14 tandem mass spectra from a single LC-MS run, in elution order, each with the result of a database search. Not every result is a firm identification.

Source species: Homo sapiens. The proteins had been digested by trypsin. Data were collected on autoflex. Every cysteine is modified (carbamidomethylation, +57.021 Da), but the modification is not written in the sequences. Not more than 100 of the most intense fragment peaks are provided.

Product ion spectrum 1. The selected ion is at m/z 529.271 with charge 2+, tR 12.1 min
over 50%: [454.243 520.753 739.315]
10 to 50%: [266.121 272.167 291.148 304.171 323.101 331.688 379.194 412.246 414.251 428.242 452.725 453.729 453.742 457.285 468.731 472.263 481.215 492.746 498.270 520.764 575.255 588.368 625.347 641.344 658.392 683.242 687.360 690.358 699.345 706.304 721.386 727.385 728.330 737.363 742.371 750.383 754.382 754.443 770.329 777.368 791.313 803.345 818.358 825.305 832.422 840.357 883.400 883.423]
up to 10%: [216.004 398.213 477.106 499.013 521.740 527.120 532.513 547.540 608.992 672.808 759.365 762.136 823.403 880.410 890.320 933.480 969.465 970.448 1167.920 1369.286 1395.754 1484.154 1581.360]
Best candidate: no reliable match

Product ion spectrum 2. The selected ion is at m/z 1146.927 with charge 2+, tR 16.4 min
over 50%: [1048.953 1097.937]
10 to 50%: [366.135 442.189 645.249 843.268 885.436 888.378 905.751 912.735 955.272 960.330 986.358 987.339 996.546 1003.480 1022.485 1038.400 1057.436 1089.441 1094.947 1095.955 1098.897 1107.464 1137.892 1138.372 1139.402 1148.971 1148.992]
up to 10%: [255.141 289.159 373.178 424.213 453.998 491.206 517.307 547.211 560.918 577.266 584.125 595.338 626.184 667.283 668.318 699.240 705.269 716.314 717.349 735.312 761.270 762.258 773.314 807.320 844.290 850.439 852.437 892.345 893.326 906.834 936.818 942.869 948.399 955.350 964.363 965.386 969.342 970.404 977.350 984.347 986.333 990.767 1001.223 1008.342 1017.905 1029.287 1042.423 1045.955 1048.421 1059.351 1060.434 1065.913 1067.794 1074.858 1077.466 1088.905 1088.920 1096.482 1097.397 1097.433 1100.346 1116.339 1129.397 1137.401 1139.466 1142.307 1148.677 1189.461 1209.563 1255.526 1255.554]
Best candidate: LKDGIQDDHES(ph)CGS(ph)NSTNR
Confidence in the match: 0.20
Could also be: LKDGIQDDHES(ph)CGSNS(ph)TNR, probability 0.10; LKDGIQDDHESCGS(ph)NS(ph)TNR, probability 0.05; LKDGIQDDHES(ph)CGSNST(ph)NR, probability 0.05
The site of the modification is ambiguous.
Annotation for the leading candidate: 289.159 [y2] | 373.178 [y3-NH3] | 843.268 [b14-NH3++] | 885.436 [b8] | 960.330 [y16-NH3++] | 977.350 [y17-H3PO4++] | 1022.485 [b9] | 1097.937 [prec-H3PO4++]

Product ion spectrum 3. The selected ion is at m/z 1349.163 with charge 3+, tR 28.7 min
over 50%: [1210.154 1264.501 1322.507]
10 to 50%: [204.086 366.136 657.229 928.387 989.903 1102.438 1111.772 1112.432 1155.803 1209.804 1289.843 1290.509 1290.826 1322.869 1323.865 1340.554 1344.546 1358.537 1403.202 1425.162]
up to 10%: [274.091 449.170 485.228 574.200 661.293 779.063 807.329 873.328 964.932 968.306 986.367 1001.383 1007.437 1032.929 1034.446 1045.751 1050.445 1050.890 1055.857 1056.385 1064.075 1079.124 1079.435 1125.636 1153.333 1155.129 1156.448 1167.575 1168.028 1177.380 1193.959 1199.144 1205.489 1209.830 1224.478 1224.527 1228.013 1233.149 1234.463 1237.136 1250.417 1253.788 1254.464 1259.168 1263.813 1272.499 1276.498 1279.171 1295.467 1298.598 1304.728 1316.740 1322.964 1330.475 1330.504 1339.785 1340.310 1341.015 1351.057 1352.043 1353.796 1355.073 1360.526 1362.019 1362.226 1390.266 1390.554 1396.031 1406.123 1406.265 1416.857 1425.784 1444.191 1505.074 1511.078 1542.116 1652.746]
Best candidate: not identified

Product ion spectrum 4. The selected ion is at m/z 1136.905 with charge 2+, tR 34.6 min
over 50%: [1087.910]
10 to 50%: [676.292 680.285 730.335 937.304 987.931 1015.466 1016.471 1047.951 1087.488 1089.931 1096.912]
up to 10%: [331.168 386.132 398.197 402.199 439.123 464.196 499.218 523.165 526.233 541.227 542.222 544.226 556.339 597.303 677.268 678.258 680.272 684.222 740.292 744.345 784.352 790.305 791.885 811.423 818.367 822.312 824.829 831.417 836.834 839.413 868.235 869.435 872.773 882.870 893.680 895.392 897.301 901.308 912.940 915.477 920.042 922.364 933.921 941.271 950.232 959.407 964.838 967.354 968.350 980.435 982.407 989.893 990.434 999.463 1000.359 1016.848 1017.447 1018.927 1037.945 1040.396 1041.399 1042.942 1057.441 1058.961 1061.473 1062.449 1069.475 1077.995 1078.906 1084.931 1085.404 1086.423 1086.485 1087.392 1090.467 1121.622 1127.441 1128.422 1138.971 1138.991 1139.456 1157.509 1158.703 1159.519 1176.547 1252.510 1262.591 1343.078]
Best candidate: unknown

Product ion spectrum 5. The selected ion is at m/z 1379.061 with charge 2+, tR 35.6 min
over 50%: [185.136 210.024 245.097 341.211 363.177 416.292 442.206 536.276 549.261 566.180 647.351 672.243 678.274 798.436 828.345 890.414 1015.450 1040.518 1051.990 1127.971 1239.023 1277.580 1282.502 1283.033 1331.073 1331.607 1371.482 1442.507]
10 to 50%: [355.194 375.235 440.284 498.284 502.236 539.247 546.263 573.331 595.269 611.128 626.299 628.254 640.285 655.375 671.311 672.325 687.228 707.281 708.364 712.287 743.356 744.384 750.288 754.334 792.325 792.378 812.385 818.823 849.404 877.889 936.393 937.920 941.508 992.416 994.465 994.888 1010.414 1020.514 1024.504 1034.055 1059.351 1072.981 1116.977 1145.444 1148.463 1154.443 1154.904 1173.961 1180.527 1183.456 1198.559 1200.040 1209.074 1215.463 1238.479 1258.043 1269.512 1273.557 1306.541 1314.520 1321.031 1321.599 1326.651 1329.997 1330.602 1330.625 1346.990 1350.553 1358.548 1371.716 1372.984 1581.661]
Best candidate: unassigned

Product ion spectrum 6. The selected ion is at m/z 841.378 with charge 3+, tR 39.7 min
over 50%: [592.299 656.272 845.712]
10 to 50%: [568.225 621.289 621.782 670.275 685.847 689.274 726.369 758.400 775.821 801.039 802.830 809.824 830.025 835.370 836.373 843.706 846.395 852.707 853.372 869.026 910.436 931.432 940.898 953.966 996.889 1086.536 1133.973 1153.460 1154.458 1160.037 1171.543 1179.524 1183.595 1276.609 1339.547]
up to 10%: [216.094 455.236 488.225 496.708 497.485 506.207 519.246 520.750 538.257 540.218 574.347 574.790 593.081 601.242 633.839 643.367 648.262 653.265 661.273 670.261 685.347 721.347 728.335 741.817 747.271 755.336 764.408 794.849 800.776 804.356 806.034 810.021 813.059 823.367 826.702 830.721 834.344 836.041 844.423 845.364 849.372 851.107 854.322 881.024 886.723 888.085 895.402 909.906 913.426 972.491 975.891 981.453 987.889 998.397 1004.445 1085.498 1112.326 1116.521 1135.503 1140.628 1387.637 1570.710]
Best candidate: no peptide assigned

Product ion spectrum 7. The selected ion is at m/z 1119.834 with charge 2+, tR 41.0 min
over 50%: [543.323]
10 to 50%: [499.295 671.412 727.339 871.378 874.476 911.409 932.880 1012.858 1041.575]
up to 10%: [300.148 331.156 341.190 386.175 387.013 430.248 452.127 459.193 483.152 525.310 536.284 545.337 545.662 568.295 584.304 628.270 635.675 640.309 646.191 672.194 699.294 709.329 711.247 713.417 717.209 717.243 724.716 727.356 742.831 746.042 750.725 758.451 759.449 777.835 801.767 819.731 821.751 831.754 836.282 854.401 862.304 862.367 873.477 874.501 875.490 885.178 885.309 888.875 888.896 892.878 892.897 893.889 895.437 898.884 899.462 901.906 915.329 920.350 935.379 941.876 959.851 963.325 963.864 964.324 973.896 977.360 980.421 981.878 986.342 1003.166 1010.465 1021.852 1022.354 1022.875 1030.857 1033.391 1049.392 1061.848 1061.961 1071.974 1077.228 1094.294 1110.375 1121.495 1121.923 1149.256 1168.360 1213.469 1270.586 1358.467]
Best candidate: not identified

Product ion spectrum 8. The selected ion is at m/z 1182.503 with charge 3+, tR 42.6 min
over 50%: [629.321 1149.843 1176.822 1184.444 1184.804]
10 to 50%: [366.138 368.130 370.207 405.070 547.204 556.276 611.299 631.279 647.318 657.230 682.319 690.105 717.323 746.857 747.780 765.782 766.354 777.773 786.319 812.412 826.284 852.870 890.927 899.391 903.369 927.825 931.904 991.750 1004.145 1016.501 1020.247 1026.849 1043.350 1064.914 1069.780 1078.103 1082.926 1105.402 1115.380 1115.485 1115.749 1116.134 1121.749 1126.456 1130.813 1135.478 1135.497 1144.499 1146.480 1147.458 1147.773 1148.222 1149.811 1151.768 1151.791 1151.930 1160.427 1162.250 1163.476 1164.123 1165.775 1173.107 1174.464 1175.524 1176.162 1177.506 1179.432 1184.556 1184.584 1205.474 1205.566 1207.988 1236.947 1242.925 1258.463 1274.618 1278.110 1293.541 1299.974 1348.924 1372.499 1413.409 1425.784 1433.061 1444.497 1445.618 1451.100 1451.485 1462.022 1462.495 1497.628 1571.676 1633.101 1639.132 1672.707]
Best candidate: unassigned

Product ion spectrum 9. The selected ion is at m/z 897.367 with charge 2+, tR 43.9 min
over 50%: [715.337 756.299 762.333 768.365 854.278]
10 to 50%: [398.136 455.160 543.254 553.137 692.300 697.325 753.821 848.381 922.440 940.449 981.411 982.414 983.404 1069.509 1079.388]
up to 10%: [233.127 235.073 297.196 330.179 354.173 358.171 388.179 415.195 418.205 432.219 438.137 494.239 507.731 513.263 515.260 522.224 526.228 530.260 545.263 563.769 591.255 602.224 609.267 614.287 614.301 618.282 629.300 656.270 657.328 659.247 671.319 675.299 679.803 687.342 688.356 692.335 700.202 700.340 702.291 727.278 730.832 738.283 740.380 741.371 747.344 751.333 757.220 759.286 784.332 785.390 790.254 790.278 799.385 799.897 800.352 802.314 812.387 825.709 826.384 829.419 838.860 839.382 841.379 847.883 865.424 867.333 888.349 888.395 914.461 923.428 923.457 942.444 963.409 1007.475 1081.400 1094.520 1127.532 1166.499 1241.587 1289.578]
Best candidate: no peptide assigned

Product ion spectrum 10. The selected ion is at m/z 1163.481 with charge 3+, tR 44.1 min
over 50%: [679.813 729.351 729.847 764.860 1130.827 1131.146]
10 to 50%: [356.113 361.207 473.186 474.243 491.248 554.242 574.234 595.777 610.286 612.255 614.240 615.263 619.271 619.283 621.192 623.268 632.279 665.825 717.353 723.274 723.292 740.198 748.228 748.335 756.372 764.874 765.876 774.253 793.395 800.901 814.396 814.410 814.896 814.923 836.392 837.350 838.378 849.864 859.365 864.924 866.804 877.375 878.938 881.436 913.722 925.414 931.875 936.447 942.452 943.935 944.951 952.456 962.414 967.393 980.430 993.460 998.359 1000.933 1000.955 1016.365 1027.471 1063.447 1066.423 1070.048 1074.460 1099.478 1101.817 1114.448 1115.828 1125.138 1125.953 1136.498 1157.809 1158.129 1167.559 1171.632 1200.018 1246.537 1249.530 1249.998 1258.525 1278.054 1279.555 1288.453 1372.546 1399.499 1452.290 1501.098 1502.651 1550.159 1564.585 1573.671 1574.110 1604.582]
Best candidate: not identified

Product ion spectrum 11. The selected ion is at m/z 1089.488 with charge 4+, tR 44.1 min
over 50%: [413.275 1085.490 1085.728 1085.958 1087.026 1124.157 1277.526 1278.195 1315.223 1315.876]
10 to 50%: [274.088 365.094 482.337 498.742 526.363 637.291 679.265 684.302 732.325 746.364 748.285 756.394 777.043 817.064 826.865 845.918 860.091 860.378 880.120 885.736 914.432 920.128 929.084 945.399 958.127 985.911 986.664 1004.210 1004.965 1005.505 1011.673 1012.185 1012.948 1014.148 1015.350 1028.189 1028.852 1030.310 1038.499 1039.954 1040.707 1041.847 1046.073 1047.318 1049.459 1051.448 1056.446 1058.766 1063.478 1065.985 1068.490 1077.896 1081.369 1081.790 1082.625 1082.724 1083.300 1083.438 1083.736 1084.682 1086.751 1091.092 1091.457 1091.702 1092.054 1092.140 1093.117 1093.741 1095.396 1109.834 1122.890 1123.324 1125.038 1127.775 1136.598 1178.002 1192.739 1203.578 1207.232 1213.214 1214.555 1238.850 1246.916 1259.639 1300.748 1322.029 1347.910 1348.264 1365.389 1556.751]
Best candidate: not identified

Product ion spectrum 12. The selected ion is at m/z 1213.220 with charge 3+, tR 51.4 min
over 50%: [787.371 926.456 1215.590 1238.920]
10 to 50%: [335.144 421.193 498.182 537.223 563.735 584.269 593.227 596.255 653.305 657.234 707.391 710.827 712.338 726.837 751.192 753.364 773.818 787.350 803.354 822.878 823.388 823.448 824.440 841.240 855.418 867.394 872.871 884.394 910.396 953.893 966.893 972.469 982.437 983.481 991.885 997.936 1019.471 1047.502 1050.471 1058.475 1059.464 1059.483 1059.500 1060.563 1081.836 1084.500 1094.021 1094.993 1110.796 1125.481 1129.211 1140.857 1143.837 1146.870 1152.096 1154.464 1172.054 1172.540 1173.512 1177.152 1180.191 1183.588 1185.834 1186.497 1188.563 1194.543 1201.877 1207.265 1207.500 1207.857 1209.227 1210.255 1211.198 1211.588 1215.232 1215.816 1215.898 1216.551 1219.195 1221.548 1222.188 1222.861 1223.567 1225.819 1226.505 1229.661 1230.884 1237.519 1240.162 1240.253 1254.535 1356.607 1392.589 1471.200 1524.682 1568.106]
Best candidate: not identified

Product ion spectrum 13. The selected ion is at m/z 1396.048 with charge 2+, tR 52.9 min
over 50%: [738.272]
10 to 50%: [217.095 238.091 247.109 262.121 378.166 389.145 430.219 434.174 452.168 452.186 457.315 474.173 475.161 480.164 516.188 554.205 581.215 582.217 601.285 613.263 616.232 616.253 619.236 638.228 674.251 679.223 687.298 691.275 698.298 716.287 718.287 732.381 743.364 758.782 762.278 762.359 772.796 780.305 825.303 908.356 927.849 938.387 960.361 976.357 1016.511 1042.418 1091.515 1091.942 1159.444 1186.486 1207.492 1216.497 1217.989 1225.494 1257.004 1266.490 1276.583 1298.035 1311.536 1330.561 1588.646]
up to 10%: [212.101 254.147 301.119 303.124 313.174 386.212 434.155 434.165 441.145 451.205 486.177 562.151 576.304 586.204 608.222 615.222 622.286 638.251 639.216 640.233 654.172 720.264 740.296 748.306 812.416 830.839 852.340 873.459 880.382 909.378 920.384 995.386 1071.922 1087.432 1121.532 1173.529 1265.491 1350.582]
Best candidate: not identified

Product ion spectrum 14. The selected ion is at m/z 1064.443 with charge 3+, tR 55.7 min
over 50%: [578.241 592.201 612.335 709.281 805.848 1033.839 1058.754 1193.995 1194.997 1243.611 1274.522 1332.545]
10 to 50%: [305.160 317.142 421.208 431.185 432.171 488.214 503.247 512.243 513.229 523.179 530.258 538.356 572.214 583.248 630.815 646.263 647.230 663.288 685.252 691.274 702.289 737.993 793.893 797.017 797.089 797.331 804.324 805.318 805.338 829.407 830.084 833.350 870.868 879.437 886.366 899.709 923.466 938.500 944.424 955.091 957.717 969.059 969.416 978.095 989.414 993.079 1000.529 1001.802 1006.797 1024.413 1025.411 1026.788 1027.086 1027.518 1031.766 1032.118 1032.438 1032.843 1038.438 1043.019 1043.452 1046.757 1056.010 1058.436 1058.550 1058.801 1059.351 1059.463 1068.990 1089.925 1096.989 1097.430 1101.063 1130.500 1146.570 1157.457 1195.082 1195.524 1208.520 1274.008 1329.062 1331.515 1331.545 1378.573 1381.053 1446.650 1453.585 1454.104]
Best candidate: no confident match